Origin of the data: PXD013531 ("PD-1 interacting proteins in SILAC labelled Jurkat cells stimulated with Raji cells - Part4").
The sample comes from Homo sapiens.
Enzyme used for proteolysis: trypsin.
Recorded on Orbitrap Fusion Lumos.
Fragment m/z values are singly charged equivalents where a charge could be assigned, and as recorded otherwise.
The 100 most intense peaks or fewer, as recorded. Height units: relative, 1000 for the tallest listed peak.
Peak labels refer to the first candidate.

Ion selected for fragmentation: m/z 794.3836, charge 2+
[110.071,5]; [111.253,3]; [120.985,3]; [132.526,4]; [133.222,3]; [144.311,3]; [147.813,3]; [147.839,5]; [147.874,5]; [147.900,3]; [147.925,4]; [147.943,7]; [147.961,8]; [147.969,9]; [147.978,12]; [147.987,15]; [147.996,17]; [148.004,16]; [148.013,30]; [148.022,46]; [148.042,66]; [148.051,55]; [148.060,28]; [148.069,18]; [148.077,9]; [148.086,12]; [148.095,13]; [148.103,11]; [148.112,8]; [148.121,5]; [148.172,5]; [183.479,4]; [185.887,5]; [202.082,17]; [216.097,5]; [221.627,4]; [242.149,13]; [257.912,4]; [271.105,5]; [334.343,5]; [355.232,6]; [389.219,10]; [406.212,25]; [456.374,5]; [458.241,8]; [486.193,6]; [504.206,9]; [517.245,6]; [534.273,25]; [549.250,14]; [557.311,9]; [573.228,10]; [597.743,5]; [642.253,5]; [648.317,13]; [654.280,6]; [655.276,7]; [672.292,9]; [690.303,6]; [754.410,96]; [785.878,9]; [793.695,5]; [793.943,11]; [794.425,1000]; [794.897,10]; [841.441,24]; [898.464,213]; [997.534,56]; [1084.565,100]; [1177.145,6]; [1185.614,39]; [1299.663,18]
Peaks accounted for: 242.15 = y2, 355.23 = y3, 754.41 = y7, 841.44 = y8, 898.46 = y9, 997.53 = y10, 1084.57 = y11, 1185.61 = y12, 1299.66 = y13, 202.08 = b2, 504.21 = b5, 690.30 = b7, 534.27 = y11-NH3^2, 271.11 = b3-H2O, 486.19 = b5-H2O, 573.23 = b6-H2O, 672.29 = b7-H2O, 785.88 = precursor-NH3^2, 216.10 = int. NT
Suggested sequence: NSSNTSVGSPSNTIGR[+10.0083] 0.99
PTMs: a heavy SILAC label on R16; Monoisotopic mass: 1586.7524 Da; Error: +0.2 ppm; Bond coverage: 10 of 15; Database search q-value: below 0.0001